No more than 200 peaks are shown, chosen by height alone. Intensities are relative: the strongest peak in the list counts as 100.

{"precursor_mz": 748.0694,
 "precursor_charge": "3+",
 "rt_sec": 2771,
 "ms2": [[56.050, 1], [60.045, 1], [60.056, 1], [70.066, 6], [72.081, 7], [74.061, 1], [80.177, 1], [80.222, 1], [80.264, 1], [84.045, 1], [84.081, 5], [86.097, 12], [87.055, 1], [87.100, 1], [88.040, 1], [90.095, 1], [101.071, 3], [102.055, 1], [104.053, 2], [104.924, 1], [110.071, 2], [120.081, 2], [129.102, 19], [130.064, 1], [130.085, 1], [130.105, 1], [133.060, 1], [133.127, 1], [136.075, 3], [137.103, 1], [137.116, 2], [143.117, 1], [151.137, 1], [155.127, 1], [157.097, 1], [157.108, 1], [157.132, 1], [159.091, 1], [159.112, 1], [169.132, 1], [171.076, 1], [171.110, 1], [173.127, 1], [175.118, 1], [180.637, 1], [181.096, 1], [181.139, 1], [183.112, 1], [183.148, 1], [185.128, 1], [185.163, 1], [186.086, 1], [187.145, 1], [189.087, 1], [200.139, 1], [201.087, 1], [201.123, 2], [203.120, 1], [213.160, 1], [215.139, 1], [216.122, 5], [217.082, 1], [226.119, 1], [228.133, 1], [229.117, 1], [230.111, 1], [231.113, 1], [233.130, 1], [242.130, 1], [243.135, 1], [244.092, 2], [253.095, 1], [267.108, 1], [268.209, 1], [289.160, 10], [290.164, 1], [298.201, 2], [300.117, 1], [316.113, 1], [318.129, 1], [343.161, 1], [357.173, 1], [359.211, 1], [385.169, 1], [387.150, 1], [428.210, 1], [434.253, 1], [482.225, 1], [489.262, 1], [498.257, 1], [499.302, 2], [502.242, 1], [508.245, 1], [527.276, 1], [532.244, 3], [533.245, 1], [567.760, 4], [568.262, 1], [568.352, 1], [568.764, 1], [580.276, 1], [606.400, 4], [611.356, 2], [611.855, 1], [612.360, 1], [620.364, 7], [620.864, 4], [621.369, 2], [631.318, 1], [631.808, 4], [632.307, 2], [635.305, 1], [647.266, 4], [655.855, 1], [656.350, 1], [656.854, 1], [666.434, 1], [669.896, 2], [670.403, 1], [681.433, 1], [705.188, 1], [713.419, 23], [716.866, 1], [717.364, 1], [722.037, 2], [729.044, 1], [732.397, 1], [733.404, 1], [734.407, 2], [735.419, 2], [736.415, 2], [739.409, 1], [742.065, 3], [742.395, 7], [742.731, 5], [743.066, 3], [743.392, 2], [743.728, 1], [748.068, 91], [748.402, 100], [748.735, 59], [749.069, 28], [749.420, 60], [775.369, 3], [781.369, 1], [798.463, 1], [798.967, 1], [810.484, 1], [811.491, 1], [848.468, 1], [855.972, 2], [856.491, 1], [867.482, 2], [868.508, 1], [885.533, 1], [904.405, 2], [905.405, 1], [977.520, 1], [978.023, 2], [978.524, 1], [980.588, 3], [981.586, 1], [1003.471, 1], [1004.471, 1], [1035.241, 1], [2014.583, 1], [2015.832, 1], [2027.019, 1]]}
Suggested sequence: RVLQALEGLKMVEKDQDGGR [99%]
PTMs: none
Formula: C94H164N30O31S
Matched intensity: 70%
Backbone bonds with an ion: 13 of 19
Protein: Small ribosomal subunit protein eS19 (RPS19, P39019)
Position in protein: 102-121
Taxon: Homo sapiens
Precursor neutral mass: 2241.186 Da
Order not shown by the fragments: R1-A5, Q16-D17
Annotated peaks: 72.081 [imm(V)] | 84.045 [imm(E-H2O)] | 84.081 [imm(K-NH3)] | 86.097 [imm(L/I)] | 87.100 [imm(L/I) 13C] | 88.040 [imm(D)] | 101.071 [imm(Q)] | 102.055 [imm(E)] | 104.053 [imm(M)] | 120.081 [b2-NH3++] | 143.117 [internal GL-CO] | 157.108 [y1-H2O] | 157.132 [internal AL-CO] | 171.110 [internal GL] | 175.118 [y1] | 185.128 [internal AL] | 185.163 [internal VL-CO] | 201.123 [internal VE-CO] | 203.120 [internal MV-CO] | 213.160 [internal VL] | 215.139 [internal LE-CO] | 229.117 [internal VE] | 231.113 [internal MV] | 243.135 [internal LE] | 244.092 [internal DQ] | 289.160 [y3] | 290.164 [y3 13C] | 359.211 [internal KMV] | 434.253 [b8++] | 502.242 [y9++] | 532.244 [y5] | 533.245 [y5 13C] | 567.760 [y10++] | 568.262 [y10++ 13C] | 568.352 [b5] | 568.764 [y10++ 13C2] | 611.356 [b11-H2O++] | 611.855 [b11-H2O++ 13C] | 612.360 [b11-H2O++ 13C2] | 620.364 [b11++] | 620.864 [b11++ 13C] | 621.369 [b11++ 13C2] | 631.808 [y11++] | 632.307 [y11++ 13C] | 647.266 [y6] | 669.896 [b12++] | 670.403 [b12++ 13C] | 681.433 [b6] | 716.866 [y13++] | 717.364 [y13++ 13C] | 734.407 [b13++] | 742.065 [prec-H2O+++] | 742.395 [prec-NH3+++] | 742.731 [prec-NH3+++ 13C] | 743.066 [prec-NH3+++ 13C2] | 748.068 [prec+++] | 748.402 [prec+++ 13C] | 748.735 [prec+++ 13C2] | 749.069 [prec+++ 13C3] | 775.369 [y7] | 781.369 [y14++] | 798.463 [b14++] | 798.967 [b14++ 13C] | 810.484 [b7] | 811.491 [b7 13C] | 855.972 [b15++] | 904.405 [y8] | 905.405 [y8 13C] | 977.520 [b17++] | 978.023 [b17++ 13C] | 978.524 [b17++ 13C2] | 980.588 [b9] | 981.586 [b9 13C] | 1003.471 [y9] | 1004.471 [y9 13C]

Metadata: Organism of origin: Homo sapiens. Sample conditions: strain: U2OS; material: cells; method: SILAC labelling, Q Exactive. For digestion, trypsin was used. The fragments were produced by HCD.